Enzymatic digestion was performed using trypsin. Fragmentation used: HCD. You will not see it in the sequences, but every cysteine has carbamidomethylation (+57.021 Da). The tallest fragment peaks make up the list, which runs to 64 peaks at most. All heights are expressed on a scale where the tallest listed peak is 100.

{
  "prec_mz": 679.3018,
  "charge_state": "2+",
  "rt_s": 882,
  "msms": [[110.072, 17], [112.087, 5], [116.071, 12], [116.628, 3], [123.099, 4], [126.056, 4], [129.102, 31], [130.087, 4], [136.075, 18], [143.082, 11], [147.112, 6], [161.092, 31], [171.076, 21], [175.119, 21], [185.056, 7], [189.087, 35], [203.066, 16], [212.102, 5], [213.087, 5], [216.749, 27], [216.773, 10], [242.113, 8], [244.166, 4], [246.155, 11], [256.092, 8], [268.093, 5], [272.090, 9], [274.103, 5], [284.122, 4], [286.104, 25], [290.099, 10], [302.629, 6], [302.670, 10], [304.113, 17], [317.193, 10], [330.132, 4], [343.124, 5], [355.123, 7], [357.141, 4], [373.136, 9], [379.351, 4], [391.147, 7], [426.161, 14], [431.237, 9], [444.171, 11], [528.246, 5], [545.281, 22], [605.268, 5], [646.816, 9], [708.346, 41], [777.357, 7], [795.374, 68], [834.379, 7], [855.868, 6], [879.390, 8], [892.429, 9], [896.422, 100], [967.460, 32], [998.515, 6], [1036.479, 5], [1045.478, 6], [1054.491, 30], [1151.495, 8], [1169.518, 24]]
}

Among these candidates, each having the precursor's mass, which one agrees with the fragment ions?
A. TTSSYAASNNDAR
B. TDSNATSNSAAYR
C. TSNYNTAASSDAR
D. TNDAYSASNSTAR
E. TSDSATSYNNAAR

Option E.

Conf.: 99%
Peak labels:
112.087	imm(R-NH3)
136.075	imm(Y)
143.082	int AA
161.092	a2
171.076	b2-H2O
175.119	y1
185.056	int SD-H2O
189.087	b2
203.066	int SD
246.155	y2
256.092	int DSA-H2O
272.090	int SDS-H2O
274.103	int DSA
286.104	b3-H2O
290.099	int SDS
304.113	b3
317.193	y3
373.136	b4-H2O
391.147	b4
431.237	y4
444.171	b5-H2O
545.281	y5
708.346	y6
777.357	y7-H2O
795.374	y7
879.390	y8-NH3
896.422	y8
967.460	y9
1036.479	y10-H2O
1054.491	y10
1169.518	y11